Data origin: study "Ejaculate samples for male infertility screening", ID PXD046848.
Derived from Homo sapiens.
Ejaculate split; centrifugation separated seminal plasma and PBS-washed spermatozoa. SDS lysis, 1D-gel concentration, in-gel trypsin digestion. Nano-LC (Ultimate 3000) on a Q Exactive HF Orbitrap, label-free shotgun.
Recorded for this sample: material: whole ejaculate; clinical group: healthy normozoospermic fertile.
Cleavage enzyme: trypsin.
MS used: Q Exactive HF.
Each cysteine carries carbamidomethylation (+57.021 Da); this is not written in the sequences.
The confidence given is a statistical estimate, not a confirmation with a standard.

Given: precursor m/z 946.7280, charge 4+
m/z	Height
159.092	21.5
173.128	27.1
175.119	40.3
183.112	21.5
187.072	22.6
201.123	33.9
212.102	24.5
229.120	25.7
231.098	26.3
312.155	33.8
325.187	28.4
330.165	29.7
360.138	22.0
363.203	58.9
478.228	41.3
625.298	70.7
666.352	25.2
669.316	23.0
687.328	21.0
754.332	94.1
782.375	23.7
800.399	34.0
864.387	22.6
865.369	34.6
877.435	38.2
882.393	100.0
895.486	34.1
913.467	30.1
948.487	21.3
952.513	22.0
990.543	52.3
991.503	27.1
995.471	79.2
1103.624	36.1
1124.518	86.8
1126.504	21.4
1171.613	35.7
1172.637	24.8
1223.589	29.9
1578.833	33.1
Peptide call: LSELEDLLPSRPEVPNIIGETEEVELQEFDSTR
Confidence in the match: strong, 90%
Mods: none
Chemical formula: C164H263N41O61
Share of listed intensity explained: 76%
Bonds covered: 15 of 32
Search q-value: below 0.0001
Protein: DnaJ homolog subfamily A member 2 (DNAJA2, O60884)
Protein positions: 348-380
Observed mass: 3782.883 Da
Assignments: 175.119 is y1 +R | 363.203 is y3 +ST | 478.228 is y4 +D | 625.298 is y5 +F | 754.332 is y6 +E | 882.393 is y7 +Q | 995.471 is y8 +L | 1124.518 is y9 +E | 1223.589 is y10 +V | 201.123 is b2 +LS | 330.165 is b3 +E | 687.328 is b6 +LED | 800.399 is b7 +L | 1578.833 is b14 | 895.486 is b16 2+ +PN | 864.387 is y7-H2O | 865.369 is y7-NH3 | 183.112 is b2-H2O | 312.155 is b3-H2O | 669.316 is b6-H2O | 173.128 is a2 | 187.072 is int. GE | 212.102 is int. PN | 229.120 is int. DL | 231.098 is int. ET | 325.187 is int. PNI | 360.138 is int. ETE | 666.352 is int. PSRPEV